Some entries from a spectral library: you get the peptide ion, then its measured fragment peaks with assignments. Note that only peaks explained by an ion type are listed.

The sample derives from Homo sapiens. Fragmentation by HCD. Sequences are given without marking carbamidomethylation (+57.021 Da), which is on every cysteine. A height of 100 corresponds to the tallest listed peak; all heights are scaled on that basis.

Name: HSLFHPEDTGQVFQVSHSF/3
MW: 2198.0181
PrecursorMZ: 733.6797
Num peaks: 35
101.071 8 Imm-Q
110.072 100 Imm-H
120.081 27 Imm-F
197.104 9 a(2)
225.098 36 b(2)
227.103 10 internal-PE
276.134 7 internal-FQ
311.659 8 b(5)^2
342.130 11 internal-PED
372.166 7 y(3)-H2O
390.177 16 y(3)
424.706 10 b(7)^2
477.208 11 y(4)
482.221 16 b(8)^2
485.252 16 b(4)
532.741 7 b(9)^2
552.251 7 b(10)-H2O^2
561.256 8 b(10)^2
576.282 11 y(5)
594.316 17 a(5)
604.301 9 b(5)-H2O
616.279 13 b(11)-H2O^2
622.310 29 b(5)
625.283 50 b(11)^2
674.819 21 b(12)^2
686.324 8 y(6)-H2O
687.318 7 y(6)-NH3
704.340 9 y(6)
727.677 9 precursor-H2O^3
748.351 7 b(13)^2
789.362 10 y(14)^2
812.386 7 b(14)^2
851.404 20 y(7)
896.430 7 b(16)-H2O^2
1249.549 7 b(11)
Match confidence: almost certain, 99%

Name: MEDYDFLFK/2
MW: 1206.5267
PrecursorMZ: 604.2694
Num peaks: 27
120.081 24 Imm-F
129.102 14 y(1)-H2O
130.086 10 y(1)-NH3
136.075 13 Imm-Y
147.112 21 y(1)
233.095 99 a(2)
233.163 8 internal-FL-CO
245.076 8 internal-ED
251.101 11 internal-DY-CO
261.089 43 b(2)
261.159 9 internal-FL
263.103 9 internal-DF
279.096 12 internal-DY
294.180 47 y(2)
376.115 22 b(3)
376.185 12 internal-DFL
394.123 36 internal-DYD
407.264 24 y(3)
426.166 9 internal-YDF
541.191 24 internal-DYDF
554.332 34 y(4)
669.358 24 y(5)
832.422 31 y(6)
947.447 100 y(7)
1058.477 13 y(8)-H2O
1059.466 8 y(8)-NH3
1076.489 60 y(8)
Match confidence: almost certain, 99%

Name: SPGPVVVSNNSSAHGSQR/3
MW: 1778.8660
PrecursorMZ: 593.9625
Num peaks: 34
127.087 15 internal-PG-CO
155.081 26 internal-PG
157.097 35 a(2)
169.133 15 internal-PV-CO
185.092 25 b(2)
197.129 15 internal-PV
242.113 12 b(3)
254.150 30 internal-GPV
292.648 15 y(5)^2
296.195 11 internal-PVV
353.218 19 internal-GPVV
447.230 43 y(4)
513.593 34 y(15)^3
529.241 19 y(10)^2
537.304 11 b(6)
564.242 13 y(11)-NH3^2
564.952 41 y(17)^3
572.757 65 y(11)^2
584.288 34 y(5)
588.286 10 precursor-NH3^3
613.287 14 y(12)-H2O^2
613.777 14 y(12)-NH3^2
622.291 100 y(12)^2
655.325 21 y(6)
663.316 15 y(13)-NH3^2
671.826 86 y(13)^2
721.358 18 y(14)^2
742.357 26 y(7)
769.887 19 y(15)^2
798.396 44 y(16)^2
829.391 16 y(8)
943.436 15 y(9)
1144.511 34 y(11)
1243.579 19 y(12)
Match confidence: almost certain, 99%

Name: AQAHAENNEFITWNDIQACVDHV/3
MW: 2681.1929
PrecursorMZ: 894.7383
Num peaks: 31
120.080 100 Imm-F
159.091 78 Imm-W
200.101 16 b(2)
215.137 30 internal-IT
255.143 37 y(2)
260.137 25 internal-TW-CO
288.132 29 internal-TW
370.169 26 y(3)
408.196 24 b(4)
416.153 15 internal-WND
418.683 14 b(8)^2
469.236 18 y(4)
474.690 16 b(9)-NH3^2
479.232 22 b(5)
483.203 33 b(9)^2
608.274 18 b(6)
629.265 35 y(5)
700.302 43 y(6)
722.315 18 b(7)
811.333 23 y(7)-NH3
828.360 29 y(7)
836.357 28 b(8)
941.444 22 y(8)
965.400 88 b(9)
1056.467 25 y(9)
1112.467 63 b(10)
1170.510 40 y(10)
1225.550 27 b(11)
1308.586 20 b(12)-H2O
1356.585 17 y(11)
1457.636 19 y(12)
Match confidence: almost certain, 99%